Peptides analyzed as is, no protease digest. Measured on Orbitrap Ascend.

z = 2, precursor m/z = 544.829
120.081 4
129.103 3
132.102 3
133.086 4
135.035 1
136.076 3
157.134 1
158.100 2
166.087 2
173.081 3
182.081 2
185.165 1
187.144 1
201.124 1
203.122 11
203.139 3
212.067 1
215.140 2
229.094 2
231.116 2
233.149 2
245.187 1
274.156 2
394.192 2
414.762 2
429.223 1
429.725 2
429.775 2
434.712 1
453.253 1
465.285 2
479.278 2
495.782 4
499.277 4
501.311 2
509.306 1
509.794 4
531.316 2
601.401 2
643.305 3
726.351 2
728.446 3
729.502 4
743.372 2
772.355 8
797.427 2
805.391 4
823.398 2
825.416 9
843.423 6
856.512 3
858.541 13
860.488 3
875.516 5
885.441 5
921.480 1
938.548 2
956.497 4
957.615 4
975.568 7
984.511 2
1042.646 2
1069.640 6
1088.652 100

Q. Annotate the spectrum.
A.
  132.102 y1
  233.149 y2
  601.401 y5
  729.502 y6
  858.541 y7
  429.775 y7^2+
  957.615 y8
  231.116 b2
  856.512 b7
  479.278 b8^2+
  215.140 y2-H2O
  203.122 a2
  1088.652 p

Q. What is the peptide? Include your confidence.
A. MVEKRVLTL (confidence 99%)